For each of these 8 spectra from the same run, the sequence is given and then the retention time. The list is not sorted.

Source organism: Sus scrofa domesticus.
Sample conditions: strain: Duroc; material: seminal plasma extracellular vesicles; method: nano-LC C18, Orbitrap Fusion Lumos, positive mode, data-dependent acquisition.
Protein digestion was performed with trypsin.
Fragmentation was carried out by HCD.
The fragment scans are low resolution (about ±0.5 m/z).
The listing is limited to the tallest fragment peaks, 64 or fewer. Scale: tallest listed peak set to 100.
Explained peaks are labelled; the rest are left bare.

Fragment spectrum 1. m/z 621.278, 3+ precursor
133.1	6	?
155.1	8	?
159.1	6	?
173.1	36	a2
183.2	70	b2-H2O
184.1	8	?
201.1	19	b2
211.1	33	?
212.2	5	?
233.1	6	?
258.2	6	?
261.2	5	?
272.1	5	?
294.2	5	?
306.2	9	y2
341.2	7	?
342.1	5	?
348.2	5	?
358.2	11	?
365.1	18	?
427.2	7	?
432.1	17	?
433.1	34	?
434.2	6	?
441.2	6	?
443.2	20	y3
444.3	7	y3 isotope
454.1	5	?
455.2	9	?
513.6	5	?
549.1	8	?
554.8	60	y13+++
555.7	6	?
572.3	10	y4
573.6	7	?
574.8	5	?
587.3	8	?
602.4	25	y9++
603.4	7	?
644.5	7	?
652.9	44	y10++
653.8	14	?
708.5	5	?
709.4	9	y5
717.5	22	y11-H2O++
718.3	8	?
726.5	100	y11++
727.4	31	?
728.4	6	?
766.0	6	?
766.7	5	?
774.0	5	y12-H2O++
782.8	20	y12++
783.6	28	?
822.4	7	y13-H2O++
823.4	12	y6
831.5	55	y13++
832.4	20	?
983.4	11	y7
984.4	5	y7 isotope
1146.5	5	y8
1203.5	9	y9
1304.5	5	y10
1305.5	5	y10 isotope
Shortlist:
* AEPLFTGYC(cam)NHEHRM, 99%
Elution time: 29.4 minutes

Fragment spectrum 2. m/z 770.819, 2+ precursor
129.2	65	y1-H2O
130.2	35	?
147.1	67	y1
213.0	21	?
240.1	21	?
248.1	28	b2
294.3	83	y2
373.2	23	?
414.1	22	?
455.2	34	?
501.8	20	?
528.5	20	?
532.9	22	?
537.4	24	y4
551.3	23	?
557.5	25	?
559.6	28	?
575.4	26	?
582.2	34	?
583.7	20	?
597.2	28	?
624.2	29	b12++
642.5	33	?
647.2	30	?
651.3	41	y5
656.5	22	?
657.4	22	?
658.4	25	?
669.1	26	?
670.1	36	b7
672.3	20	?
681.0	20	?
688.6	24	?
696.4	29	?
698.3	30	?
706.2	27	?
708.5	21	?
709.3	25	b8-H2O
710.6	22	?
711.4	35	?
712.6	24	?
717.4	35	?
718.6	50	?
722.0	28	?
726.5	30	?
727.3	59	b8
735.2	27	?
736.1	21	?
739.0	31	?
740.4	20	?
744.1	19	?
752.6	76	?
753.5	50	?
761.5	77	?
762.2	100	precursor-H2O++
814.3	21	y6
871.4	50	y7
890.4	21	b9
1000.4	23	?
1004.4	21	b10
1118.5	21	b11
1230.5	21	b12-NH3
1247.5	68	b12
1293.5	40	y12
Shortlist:
* SC(cam)GGGNHGYNNEFK, 99%
Elution time: 14.2 minutes

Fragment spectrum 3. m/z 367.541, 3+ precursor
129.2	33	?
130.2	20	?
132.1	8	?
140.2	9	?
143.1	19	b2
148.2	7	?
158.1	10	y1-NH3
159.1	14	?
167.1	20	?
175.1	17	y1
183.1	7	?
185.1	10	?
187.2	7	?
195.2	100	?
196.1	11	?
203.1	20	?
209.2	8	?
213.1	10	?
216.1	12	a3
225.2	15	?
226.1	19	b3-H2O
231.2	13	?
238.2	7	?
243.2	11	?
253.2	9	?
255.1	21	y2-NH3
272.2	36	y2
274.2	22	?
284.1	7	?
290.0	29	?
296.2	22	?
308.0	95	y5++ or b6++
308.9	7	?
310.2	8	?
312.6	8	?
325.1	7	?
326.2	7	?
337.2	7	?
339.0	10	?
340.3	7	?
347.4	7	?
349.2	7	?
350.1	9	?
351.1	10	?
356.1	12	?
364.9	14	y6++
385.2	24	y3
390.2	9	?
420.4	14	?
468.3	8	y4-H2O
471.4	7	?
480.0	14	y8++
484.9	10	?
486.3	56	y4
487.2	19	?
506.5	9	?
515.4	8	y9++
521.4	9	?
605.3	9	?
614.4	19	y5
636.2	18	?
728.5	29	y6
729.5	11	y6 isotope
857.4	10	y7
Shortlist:
* AATENKTLPR, 99%
Elution time: 9.9 minutes

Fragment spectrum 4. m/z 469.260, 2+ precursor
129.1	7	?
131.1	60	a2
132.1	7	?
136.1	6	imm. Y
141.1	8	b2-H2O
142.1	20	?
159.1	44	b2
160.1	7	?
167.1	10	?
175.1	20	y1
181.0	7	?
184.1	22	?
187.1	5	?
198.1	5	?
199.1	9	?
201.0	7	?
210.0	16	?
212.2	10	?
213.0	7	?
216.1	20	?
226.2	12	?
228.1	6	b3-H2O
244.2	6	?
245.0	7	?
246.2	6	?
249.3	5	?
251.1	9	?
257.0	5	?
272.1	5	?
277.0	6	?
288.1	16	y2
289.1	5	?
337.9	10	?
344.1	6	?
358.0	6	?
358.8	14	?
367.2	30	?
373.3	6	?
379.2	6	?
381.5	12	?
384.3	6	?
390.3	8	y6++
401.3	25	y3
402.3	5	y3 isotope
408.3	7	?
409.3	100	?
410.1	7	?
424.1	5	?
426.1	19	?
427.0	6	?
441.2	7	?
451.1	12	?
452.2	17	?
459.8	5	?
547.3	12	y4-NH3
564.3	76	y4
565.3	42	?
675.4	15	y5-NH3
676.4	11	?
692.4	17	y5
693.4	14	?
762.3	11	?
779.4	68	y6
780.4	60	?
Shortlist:
* SASQYLLR, 99%
Elution time: 28.1 minutes

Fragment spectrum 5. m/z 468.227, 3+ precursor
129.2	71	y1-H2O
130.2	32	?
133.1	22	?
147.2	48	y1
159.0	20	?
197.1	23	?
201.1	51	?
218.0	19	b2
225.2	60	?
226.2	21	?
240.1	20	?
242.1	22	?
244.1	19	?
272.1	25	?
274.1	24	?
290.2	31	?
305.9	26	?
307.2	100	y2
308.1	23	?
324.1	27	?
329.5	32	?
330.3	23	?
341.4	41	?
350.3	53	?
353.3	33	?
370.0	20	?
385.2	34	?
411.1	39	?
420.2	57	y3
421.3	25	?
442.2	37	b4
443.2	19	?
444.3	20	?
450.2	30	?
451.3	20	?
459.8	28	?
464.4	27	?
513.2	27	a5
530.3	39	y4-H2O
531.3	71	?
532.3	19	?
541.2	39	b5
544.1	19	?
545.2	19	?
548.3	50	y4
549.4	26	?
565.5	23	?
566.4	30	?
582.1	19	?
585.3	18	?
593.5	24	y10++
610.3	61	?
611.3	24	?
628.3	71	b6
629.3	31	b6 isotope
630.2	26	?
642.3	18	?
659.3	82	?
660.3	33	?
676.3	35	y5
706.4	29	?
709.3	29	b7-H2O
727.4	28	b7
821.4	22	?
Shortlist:
* GC(cam)SHVSVQQLC(cam)K, 99%
Elution time: 16.7 minutes

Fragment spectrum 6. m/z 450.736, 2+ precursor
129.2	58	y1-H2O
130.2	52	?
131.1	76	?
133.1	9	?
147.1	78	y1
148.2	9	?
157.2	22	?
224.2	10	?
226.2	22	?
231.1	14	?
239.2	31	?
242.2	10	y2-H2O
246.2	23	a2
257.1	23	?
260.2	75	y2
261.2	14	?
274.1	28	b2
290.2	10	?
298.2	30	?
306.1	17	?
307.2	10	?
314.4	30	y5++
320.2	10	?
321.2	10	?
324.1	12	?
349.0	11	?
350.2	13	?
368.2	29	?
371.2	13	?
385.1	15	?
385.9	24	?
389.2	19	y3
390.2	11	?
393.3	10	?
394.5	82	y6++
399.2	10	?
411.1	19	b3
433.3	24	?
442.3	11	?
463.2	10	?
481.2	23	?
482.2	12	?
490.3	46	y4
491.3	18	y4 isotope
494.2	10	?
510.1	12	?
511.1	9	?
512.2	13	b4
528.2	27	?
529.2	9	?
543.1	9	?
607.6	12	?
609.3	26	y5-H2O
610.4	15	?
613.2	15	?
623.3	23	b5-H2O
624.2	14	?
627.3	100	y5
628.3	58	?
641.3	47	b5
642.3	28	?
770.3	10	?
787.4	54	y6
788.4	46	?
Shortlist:
* LC(cam)HTEIK, 99%
Elution time: 9.7 minutes

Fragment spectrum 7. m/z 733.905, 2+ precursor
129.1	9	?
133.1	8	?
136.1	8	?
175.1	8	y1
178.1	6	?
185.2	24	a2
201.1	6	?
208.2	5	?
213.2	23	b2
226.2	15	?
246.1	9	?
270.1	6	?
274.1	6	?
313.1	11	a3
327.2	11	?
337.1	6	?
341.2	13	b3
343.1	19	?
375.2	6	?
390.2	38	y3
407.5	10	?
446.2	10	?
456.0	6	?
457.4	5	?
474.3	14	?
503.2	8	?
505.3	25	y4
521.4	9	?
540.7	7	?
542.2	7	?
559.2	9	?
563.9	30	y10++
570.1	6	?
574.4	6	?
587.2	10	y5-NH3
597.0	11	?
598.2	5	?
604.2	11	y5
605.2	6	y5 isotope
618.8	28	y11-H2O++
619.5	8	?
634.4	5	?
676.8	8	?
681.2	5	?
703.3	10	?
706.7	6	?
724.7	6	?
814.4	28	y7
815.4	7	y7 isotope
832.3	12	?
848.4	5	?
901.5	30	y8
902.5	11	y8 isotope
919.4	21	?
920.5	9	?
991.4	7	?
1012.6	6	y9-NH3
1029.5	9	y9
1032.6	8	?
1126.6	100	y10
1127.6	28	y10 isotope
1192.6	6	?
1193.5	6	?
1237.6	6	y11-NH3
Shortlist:
* IVQPQSPLVDSQR, 99%
Elution time: 28.4 minutes

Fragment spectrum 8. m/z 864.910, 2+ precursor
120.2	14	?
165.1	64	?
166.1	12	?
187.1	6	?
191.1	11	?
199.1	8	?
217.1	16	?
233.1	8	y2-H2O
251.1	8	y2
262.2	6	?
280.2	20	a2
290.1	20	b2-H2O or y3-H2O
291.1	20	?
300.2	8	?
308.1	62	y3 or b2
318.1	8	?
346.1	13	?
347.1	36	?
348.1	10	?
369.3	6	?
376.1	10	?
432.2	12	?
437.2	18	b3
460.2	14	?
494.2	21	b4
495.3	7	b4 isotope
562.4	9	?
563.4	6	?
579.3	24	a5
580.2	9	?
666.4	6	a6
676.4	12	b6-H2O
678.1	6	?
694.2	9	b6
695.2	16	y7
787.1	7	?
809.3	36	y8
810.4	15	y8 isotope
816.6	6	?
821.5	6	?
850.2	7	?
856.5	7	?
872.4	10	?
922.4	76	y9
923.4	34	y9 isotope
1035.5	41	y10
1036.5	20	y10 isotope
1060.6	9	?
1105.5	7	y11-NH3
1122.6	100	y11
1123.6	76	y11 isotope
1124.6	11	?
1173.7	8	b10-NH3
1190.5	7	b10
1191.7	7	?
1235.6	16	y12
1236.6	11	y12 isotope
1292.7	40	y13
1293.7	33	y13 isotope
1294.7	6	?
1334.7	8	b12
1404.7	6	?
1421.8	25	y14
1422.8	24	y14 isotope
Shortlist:
* FC(cam)EGLSILNRGSSGMT, 99%
Elution time: 57.4 minutes